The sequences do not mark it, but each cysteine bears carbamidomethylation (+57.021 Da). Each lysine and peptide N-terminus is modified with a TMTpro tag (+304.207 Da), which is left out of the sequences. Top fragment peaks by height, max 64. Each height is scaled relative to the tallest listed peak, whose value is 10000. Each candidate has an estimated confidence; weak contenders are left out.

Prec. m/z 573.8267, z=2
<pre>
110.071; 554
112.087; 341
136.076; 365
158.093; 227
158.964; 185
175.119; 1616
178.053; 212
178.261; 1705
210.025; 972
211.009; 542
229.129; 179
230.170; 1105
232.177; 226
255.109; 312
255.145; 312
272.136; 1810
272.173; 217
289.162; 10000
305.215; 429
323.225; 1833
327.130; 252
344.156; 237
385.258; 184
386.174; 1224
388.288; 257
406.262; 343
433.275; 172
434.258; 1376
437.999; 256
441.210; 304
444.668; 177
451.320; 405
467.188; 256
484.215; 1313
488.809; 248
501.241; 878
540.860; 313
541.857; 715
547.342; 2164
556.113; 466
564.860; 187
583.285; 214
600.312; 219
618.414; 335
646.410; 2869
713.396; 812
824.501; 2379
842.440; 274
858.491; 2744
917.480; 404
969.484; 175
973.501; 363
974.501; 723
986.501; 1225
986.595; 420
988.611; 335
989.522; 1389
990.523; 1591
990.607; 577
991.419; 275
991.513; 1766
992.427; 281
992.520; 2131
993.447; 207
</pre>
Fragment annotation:
y1 175.119
y2 289.162
y4 501.241
y5 600.312
y6 713.396
b1 434.258
b2 547.342
b3 646.410
b5 858.491
y1-NH3 158.093
y2-NH3 272.136
y4-NH3 484.215
y5-NH3 583.285
a1 406.262
a3 618.414
internal PDN 327.130
imm. R-NH3 112.087
intact tag 305.215
Hits: {"ELVPDNR": 0.99}
Modified residues: only the fixed ones
Theoretical neutral mass: 1145.6365 Da
Error: +2.0 ppm
Matched intensity: 49%
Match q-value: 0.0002
Species: Mus musculus
Measured neutral mass: 1145.639 Da
Stretches of unproven order: P4-D5

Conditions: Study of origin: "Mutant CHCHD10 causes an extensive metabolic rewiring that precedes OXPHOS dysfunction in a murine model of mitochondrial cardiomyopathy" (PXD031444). The sample material stems from Mus musculus. Sample conditions: material: heart. Digestion was done with trypsin. The measurements used Orbitrap Fusion Lumos as the mass spectrometer and HCD for fragmentation.